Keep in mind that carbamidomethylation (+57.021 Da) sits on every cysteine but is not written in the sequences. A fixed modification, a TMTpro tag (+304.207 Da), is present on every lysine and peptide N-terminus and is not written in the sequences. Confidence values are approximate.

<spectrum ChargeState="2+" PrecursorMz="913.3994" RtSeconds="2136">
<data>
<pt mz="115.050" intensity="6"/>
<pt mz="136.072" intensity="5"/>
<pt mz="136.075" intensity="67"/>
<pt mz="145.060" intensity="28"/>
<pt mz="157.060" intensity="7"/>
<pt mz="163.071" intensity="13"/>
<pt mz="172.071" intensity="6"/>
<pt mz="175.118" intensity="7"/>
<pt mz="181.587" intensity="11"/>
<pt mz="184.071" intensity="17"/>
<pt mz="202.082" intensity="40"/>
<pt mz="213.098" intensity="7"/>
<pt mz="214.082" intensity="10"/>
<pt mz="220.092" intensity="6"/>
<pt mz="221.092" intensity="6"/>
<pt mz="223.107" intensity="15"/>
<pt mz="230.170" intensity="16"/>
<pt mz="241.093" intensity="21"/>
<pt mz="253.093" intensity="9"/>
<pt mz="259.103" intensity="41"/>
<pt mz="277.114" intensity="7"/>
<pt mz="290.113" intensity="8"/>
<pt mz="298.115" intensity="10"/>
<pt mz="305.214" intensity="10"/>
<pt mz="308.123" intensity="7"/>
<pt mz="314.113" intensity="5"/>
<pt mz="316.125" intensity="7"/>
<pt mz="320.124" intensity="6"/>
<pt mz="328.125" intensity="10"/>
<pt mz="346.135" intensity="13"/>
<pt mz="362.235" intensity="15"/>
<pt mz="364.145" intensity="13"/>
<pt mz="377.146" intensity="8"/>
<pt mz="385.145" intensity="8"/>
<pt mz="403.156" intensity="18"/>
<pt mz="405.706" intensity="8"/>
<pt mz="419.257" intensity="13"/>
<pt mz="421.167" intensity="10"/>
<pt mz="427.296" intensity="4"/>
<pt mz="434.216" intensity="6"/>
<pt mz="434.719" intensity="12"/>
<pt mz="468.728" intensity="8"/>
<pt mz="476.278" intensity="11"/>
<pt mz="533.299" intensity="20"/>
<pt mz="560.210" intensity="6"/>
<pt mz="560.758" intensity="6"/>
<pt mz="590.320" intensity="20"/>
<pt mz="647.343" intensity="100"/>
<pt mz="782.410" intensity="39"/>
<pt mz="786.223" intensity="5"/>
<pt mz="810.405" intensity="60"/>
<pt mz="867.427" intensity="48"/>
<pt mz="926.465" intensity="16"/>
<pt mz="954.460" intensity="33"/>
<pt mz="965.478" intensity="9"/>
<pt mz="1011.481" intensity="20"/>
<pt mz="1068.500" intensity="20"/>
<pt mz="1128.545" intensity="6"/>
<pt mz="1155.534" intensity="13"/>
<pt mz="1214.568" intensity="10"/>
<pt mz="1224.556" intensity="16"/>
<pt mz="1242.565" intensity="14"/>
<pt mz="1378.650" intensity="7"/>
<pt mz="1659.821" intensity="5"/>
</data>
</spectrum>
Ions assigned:
ion	m/z
y2	163.071
y3	220.092
y4	277.114
y5	364.145
y6	421.167
b1	362.235
b2	419.257
b3	476.278
b4	533.299
b5	590.320
b6	647.343
b7	810.405
b8	867.427
b9	954.460
b10	1011.481
b11	1068.500
b12	1155.534
b13	1242.565
y2-H2O	145.060
y3-H2O	202.082
y4-H2O	259.103
y5-H2O	346.135
y6-H2O	403.156
b13-H2O	1224.556
a7	782.410
a9	926.465
a13	1214.568
int. GG	115.050
int. GGG	172.071
int. GY	221.092
int. YGS-H2O	290.113
int. YGS	308.123
imm(Y)	136.075
tag ion	305.214
Leading candidate: GGGGGGYGSGGSSYGSGGGS
ID confidence: 0.99
Modified residues: only the fixed ones | Calculated mass: 1824.7835 Da | Bonds covered: 18 of 19 | Protein: Keratin, type II cytoskeletal 1 (KRT1, P04264) | Residues: 519-538 | Observed mass: 1824.784 Da | Order not shown by the fragments: G19-S20

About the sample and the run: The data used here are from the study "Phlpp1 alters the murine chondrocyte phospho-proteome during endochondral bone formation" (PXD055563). This sample is of Mus musculus origin. Digestion of the proteins employed trypsin. Spectra were acquired on Orbitrap Fusion Lumos.